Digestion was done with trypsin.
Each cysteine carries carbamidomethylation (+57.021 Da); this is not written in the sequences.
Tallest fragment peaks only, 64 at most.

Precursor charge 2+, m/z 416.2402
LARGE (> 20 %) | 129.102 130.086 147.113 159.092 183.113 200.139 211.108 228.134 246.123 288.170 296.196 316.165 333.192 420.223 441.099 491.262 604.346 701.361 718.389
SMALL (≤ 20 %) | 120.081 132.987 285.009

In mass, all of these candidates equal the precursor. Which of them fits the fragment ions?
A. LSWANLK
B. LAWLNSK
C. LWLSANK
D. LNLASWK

Option: D; peptide: LNLASWK.

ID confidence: confident, 99%
Marked peaks: {"147.113": "y(1)", "333.192": "y(2)", "420.223": "y(3)", "491.262": "y(4)", "604.346": "y(5)", "718.389": "y(6)", "228.134": "b(2)", "129.102": "y(1)-H2O", "130.086": "y(1)-NH3", "316.165": "y(2)-NH3", "701.361": "y(6)-NH3", "211.108": "b(2)-NH3", "200.139": "a(2)", "159.092": "immonium W"}